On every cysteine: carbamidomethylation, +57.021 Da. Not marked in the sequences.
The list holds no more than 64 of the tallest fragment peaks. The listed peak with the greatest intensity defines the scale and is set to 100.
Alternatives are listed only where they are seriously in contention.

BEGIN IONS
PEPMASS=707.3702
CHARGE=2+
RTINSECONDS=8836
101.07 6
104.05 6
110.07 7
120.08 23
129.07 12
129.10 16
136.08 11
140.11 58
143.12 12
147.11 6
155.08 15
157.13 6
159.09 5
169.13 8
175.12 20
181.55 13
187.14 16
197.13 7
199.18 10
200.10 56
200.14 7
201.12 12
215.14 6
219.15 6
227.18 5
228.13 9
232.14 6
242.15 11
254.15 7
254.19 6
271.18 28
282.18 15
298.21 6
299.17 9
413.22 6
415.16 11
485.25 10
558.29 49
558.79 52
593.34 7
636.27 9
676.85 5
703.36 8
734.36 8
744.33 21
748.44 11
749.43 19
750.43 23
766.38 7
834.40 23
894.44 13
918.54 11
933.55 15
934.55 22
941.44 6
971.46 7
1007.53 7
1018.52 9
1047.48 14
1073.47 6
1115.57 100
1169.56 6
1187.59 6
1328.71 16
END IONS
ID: AGAVPK(+56.03)MFFFSR [very likely]
Mods: propionylation on K6 | Chemical formula: C68H100N16O15S | Error: -1.2 ppm | Intensity explained: 44% | Taxon: Homo sapiens | Observed mass: 1412.726 Da | Order taken from the database: A1-G2, F8-S11
What each peak is: 175.12 (y1+) | 703.36 (y5+) | 834.40 (y6+) | 1018.52 (y7+) | 1115.57 (y8+) | 558.29 (y8++) | 129.07 (b2+) | 200.10 (b3+) | 299.17 (b4+) | 101.07 (a2+) | 271.18 (a4+) | 228.13 (GAV internal) | 413.22 (PK(+56.03)M internal) | 104.05 (immonium M) | 120.08 (immonium F) | 558.79 (y8++ 13C)

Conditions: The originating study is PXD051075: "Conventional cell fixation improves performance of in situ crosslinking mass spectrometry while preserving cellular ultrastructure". Species in the dataset: Escherichia coli and Homo sapiens. Experimental condition: strain: A549; material: cells; treatment: 4% formaldehyde fixation; dose: 1 mM labeling reagent; time: 30 min labeling; medium: Ham's F-12K with 10% FBS. Enzyme used for proteolysis: trypsin. Acquisition: HCD on Orbitrap Eclipse.